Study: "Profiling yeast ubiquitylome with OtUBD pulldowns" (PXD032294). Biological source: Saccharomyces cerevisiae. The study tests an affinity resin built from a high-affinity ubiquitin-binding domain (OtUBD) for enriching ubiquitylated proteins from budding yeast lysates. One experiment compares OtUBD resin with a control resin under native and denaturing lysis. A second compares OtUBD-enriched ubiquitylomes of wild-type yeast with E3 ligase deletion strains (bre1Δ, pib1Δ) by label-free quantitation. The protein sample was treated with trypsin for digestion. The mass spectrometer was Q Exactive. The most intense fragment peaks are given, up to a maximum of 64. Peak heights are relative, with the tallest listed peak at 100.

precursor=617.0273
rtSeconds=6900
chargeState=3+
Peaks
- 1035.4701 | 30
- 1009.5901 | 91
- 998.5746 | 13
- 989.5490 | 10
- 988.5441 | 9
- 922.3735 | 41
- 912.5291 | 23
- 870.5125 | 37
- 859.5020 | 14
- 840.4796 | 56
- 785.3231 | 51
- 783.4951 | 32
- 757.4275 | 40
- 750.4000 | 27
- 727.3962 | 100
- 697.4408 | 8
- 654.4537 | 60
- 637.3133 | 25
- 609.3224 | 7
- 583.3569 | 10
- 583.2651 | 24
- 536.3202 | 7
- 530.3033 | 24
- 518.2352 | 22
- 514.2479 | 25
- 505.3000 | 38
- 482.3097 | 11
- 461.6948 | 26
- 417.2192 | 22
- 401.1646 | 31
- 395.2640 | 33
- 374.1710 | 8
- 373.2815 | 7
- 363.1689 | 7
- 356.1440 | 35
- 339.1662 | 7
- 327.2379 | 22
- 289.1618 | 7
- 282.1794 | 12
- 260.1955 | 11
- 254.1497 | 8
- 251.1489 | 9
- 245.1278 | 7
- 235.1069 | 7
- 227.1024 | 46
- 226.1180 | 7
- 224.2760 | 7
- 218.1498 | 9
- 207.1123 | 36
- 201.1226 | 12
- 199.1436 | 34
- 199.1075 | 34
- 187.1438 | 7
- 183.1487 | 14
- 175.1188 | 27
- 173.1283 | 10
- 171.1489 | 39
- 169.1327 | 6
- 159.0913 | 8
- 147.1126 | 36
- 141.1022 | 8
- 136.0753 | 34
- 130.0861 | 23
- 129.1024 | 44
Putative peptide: KVVPSSEIPEEPAILIK
Estimated probability: 0.99
Calculated monoisotopic mass: 1848.0608 Da
Precursor error: -0.4 ppm
Residues whose order the peaks leave open: K1-V3, P4-E7, P12-I14
Assignments:
b7	727.40
y9	1009.59
y6	654.45
b8	840.48
y1-H2O	129.10
y9++	505.30
y1	147.11
internal PEE	356.14
internal PAIL	395.26
y7	783.50
internal PSSE	401.16
internal PSSEI	514.25
internal PEEPAI	637.31
y1-NH3	130.09
y8	912.53
b3	327.24
internal PAI	282.18
y2	260.20
y3	373.28
y3++	187.14